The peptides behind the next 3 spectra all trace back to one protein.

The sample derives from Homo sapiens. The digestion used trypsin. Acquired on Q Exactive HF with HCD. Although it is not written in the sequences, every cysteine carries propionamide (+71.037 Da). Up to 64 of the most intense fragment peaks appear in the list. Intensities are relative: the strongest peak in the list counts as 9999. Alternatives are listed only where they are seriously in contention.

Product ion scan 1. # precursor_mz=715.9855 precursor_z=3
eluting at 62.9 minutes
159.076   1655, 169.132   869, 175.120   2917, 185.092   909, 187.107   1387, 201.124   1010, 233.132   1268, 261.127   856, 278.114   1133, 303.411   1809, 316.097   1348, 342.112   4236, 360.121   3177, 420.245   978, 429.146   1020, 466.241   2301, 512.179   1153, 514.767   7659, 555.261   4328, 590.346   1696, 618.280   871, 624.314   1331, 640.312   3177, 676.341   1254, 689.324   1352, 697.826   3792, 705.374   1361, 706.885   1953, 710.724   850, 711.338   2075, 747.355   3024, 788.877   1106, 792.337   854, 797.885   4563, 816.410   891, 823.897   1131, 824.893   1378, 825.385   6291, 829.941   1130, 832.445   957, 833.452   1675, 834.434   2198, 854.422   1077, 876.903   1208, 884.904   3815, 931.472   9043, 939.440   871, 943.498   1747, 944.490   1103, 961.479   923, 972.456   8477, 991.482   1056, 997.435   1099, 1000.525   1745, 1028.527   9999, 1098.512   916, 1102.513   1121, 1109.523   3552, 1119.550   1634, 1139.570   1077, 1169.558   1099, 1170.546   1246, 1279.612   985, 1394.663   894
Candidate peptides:
  ETM(+15.99)CTVDGLHFNSTYNAR (99%)
Labelled peaks: y(1) at 175.120 | b(3)-18 at 360.121 | y(9)(2+) at 555.261 | y(5) at 624.314 | y(11)(2+) at 640.312 | y(12)-17(2+) at 689.324 | y(12)(2+) at 697.826 | y(6) at 711.338 | y(13)(2+) at 747.355 | y(14)-18(2+) at 788.877 | y(14)(2+) at 797.885 | y(7) at 825.385 | y(15)(2+) at 884.904 | y(8) at 972.456 | y(9) at 1109.523 | y(11) at 1279.612 | y(12) at 1394.663

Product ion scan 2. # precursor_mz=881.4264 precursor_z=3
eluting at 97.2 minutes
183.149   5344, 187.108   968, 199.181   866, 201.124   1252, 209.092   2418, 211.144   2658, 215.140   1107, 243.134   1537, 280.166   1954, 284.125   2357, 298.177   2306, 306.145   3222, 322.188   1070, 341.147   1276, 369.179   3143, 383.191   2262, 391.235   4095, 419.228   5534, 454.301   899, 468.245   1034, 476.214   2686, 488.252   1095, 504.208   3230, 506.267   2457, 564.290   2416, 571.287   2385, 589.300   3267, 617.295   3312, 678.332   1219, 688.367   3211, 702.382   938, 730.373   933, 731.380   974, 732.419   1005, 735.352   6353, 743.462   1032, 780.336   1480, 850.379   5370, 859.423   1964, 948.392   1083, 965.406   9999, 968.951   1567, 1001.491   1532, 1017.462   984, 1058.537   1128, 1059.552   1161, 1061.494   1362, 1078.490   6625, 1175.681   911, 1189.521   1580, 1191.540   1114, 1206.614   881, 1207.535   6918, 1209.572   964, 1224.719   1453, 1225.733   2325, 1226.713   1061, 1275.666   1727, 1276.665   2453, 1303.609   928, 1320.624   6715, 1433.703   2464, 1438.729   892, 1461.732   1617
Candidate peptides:
  (-17.03)-QPPLSTVPADGYILELDDGNGGQFR (99%)
Labelled peaks: internal PL-28 at 183.149 | internal LS at 201.124 | b(2) at 209.092 | internal PL at 211.144 | internal LE-28 at 215.140 | internal LE at 243.134 | internal PLS-18 at 280.166 | internal PAD at 284.125 | internal PLS at 298.177 | b(3) at 306.145 | y(2) at 322.188 | internal PADG at 341.147 | internal VPAD at 383.191 | a(4) at 391.235 | b(4) at 419.228 | b(5)-18 at 488.252 | internal PADGY at 504.208 | y(5) at 564.290 | b(6)-18 at 589.300 | internal PADGYI at 617.295 | y(6) at 678.332 | b(7)-18 at 688.367 | y(7) at 735.352 | y(8) at 850.379 | y(9) at 965.406 | y(18)(2+) at 968.951 | y(10) at 1078.490 | y(11)-18 at 1189.521 | y(11) at 1207.535 | b(12) at 1209.572 | y(12) at 1320.624 | y(13) at 1433.703

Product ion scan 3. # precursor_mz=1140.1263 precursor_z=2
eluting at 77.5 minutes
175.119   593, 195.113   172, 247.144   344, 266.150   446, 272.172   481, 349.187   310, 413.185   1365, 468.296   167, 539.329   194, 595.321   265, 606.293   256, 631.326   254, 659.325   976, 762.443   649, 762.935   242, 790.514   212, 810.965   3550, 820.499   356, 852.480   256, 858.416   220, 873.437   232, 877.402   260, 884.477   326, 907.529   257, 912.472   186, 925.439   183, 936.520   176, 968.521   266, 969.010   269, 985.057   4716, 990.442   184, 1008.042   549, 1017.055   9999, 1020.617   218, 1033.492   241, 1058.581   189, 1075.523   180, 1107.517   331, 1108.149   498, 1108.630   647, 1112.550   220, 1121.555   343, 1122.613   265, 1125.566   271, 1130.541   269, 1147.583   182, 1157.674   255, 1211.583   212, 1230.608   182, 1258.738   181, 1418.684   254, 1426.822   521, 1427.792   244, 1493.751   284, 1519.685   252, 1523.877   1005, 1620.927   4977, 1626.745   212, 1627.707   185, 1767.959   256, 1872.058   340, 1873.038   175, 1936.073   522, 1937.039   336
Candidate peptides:
  VFPPAM(+15.99)PPPATHLSPALAPVPR (99%)
Labelled peaks: y(1) at 175.119 | internal PP at 195.113 | b(2) at 247.144 | internal PPA at 266.150 | y(2) at 272.172 | internal PPAM(+15.99) at 413.185 | y(4) at 468.296 | y(5) at 539.329 | b(6)-64 at 595.321 | a(6) at 631.326 | b(6) at 659.325 | y(15)(2+) at 762.443 | y(16)(2+) at 810.965 | y(8) at 820.499 | y(17)-64(2+) at 852.480 | y(17)(2+) at 884.477 | y(9) at 907.529 | y(19)(2+) at 968.521 | y(20)-64(2+) at 985.057 | y(20)-18(2+) at 1008.042 | y(20)(2+) at 1017.055 | y(10) at 1020.617 | y(11) at 1157.674 | y(12) at 1258.738 | y(14) at 1426.822 | y(15) at 1523.877 | y(16) at 1620.927 | y(17) at 1767.959 | y(19)-64 at 1872.058 | y(19) at 1936.073

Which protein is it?
E3 ubiquitin-protein ligase TRIM9 (TRIM9, Q9C026).

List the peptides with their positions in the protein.
VFPPAMPPPATHLSPALAPVPR (101-122), QPPLSTVPADGYILELDDGNGGQFR (464-488), ETMCTVDGLHFNSTYNAR (495-512).

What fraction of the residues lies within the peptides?
9% of the protein: 65 of 710 residues.